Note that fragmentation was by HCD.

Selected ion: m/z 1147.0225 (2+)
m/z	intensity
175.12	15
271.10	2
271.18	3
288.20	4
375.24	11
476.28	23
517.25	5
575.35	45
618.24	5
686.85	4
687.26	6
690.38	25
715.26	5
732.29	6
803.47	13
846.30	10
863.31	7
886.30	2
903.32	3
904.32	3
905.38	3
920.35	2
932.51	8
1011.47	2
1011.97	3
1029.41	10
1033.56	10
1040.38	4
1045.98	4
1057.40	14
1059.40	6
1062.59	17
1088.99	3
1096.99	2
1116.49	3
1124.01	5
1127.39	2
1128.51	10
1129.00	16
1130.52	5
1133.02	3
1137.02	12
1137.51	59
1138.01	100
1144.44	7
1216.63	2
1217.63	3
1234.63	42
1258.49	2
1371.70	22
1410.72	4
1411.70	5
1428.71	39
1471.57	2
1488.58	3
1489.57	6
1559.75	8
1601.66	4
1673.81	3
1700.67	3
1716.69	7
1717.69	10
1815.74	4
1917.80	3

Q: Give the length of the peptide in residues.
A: 20 amino acid residues.

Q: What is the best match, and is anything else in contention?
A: SC[+57.0215]IVC[+57.0215]NMGHSNTEIDVTSLR - fairly high, 90%

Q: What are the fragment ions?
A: 175.12 (y1) | 271.18 (y2-NH3) | 288.20 (y2) | 375.24 (y3) | 476.28 (y4) | 575.35 (y5) | 690.38 (y6) | 803.47 (y7) | 932.51 (y8) | 1033.56 (y9) | 1216.63 (y11-H2O) | 1234.63 (y11) | 1371.70 (y12) | 1428.71 (y13) | 1559.75 (y14) | 1673.81 (y15)

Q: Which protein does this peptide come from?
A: S-adenosylhomocysteine hydrolase-like protein 1 (AHCYL1, O43865), residues 391 to 410.